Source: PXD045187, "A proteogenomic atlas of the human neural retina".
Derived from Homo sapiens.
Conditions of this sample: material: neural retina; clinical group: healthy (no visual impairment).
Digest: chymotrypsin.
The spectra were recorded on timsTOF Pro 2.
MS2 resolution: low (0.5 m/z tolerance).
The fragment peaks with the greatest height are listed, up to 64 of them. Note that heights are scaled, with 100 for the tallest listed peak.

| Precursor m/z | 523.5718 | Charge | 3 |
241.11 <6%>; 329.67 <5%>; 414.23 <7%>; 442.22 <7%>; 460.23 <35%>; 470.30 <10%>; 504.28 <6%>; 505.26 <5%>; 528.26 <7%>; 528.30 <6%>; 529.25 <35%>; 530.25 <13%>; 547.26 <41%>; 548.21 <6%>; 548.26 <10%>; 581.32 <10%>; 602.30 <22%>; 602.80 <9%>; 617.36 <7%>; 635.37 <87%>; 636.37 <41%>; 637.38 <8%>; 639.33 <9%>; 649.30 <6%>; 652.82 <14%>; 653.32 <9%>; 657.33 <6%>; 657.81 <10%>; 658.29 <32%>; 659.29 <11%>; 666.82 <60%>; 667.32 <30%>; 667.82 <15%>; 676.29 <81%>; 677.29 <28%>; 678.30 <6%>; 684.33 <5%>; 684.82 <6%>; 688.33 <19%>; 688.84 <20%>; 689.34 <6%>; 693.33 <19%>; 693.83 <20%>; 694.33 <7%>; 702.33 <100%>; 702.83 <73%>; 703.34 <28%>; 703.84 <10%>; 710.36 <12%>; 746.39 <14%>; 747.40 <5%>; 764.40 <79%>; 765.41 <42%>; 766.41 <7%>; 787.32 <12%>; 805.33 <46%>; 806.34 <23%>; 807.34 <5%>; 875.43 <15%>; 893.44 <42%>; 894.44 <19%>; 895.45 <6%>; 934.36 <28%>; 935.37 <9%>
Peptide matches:
1. KDTDSEEEIREAF | 0.99
Formula: C65H101N17O28
Monoisotopic mass: 1567.7002 Da
Precursor error: -4.2 ppm
Backbone bonds with an ion: 8 of 12
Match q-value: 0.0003
Taxon: Homo sapiens
Peptide ends: one end was not made by the enzyme
Fragment ions: 635.37 -> y(5) | 764.40 -> y(6) | 893.44 -> y(7) | 460.23 -> b(4) | 547.26 -> b(5) | 676.29 -> b(6) | 805.33 -> b(7) | 934.36 -> b(8) | 602.30 -> b(10)++ | 666.82 -> b(11)++ | 702.33 -> b(12)++ | 504.28 -> y(4)-H2O | 617.36 -> y(5)-H2O | 746.39 -> y(6)-H2O | 875.43 -> y(7)-H2O | 442.22 -> b(4)-H2O | 529.25 -> b(5)-H2O | 329.67 -> b(6)-H2O++ | 787.32 -> b(7)-H2O | 657.81 -> b(11)-H2O++ | 693.33 -> b(12)-H2O++ | 548.21 -> b(5) isotope | 636.37 -> y(5) isotope | 677.29 -> b(6) isotope | 765.41 -> y(6) isotope | 806.34 -> b(7) isotope | 894.44 -> y(7) isotope | 935.37 -> b(8) isotope